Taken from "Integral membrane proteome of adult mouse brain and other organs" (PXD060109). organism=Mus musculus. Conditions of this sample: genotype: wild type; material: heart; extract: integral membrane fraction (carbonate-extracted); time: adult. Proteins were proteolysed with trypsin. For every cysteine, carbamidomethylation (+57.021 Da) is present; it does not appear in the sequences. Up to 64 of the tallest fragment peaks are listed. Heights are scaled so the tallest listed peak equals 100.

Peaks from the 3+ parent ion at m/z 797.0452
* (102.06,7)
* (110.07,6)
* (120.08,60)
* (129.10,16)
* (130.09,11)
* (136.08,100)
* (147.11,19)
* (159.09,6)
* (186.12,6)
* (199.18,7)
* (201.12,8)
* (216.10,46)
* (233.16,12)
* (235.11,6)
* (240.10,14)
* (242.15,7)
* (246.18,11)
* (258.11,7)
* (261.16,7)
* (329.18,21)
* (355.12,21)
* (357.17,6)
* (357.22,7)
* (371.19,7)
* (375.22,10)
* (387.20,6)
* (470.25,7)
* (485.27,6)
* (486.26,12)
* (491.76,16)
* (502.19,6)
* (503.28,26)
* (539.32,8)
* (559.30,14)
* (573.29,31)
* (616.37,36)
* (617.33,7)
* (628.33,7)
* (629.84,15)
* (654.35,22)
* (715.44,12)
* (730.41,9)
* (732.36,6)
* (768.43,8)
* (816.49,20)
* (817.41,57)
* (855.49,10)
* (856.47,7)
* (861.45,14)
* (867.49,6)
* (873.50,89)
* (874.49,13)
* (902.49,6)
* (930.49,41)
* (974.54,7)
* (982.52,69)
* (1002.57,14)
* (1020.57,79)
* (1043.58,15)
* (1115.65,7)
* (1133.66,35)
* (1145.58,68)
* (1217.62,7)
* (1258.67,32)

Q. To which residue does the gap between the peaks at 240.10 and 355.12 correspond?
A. Subtraction gives 115.02, which matches the residue mass of aspartate (D) (115.03).

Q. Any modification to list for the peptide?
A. Yes. To be listed: cyclisation to pyroglutamate on the N-terminus.

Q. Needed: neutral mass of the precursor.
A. The expression (m/z − 1.00728) × 3 evaluates to 2388.114 Da.

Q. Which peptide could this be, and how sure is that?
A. (-17.03)-QQDFEEELAVNEIMLNNLEK (99%)

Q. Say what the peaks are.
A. Imm-E 102.06 | Imm-F 120.08 | y1-H2O 129.10 | y1-NH3 130.09 | y1 147.11 | b2 240.10 | b3 355.12 | y4-H2O 485.27 | y4-NH3 486.26 | b4 502.19 | y4 503.28 | y5 617.33 | y6 730.41 | y7 861.45 | y8 974.54 | y10 1217.62